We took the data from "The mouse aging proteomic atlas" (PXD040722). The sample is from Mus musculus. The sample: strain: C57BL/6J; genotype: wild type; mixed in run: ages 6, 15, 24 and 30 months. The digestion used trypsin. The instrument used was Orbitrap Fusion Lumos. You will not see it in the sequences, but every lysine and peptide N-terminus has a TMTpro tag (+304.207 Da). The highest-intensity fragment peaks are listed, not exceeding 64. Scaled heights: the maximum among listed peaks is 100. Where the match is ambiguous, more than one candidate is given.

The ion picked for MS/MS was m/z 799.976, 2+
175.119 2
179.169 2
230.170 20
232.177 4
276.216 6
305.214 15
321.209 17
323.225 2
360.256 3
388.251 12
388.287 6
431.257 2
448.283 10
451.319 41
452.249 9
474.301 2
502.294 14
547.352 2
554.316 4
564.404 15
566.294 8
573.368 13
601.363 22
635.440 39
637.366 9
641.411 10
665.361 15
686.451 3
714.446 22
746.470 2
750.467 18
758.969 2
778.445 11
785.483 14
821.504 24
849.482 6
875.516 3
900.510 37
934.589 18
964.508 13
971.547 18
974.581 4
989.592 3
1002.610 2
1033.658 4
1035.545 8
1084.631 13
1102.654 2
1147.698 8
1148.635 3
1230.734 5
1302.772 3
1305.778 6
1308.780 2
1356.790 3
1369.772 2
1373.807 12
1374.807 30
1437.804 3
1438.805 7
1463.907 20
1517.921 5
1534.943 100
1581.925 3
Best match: M[Oxidation]NVLADALK
Est. probability: 0.99
Not ruled out: -
Modifications: oxidation on M1
Calculated monoisotopic mass: 1597.9359 Da
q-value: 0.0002
Neutral mass: 1597.937 Da
Residues the ladder does not order: none
Fragment ions: 305.214 = cleaved tag; 451.319 = y1+; 452.249 = b1+; 502.294 = b2-CH4SO+; 564.404 = y2+; 566.294 = b2+; 601.363 = b3-CH4SO+; 635.440 = y3+; 637.366 = a3+; 665.361 = b3+; 714.446 = b4-CH4SO+; 750.467 = y4+; 778.445 = b4+; 785.483 = b5-CH4SO+; 821.504 = y5+; 849.482 = b5+; 900.510 = b6-CH4SO+; 934.589 = y6+; 964.508 = b6+; 971.547 = b7-CH4SO+; 1033.658 = y7+; 1035.545 = b7+; 1084.631 = b8-CH4SO+; 1147.698 = y8+; 1148.635 = b8+